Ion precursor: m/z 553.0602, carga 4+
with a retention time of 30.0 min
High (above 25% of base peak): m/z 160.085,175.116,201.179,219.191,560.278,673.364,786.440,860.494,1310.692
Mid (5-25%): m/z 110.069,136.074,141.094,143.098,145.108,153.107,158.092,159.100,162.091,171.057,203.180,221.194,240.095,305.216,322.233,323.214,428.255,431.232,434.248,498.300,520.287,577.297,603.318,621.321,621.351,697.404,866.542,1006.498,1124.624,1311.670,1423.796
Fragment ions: y1-NH3 at 158.09, y1 at 175.12, y3 at 431.23, b1 at 434.25, b3(2+) at 498.30, y4 at 560.28, y5 at 673.36, y6 at 786.44, b2 at 866.54, b4 at 1124.62, b6 at 1310.69, b7 at 1423.80
Peptide matches: {"(itraq8)-EK(itraq8)EEADLLLEQQR": 0.99}
Modified residues: an iTRAQ 8-plex tag on the N-terminus and an iTRAQ 8-plex tag on K2
Calculated monoisotopic mass: 2208.2211 Da
Precursor mass error: -4.3 ppm

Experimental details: Sample origin: Mus musculus. Sample conditions: material: cultured fibroblast cells; time: 24 h treatment; medium: DMEM with 10% fetal bovine serum; mixed in run: normal NIH-3T3 and Ras-transformed NIH-3T3 cells treated with vehicle (DMSO), geldanamycin, PU-H71 or pochoxime A. The digest was prepared with trypsin. Analysis was carried out on TripleTOF 5600.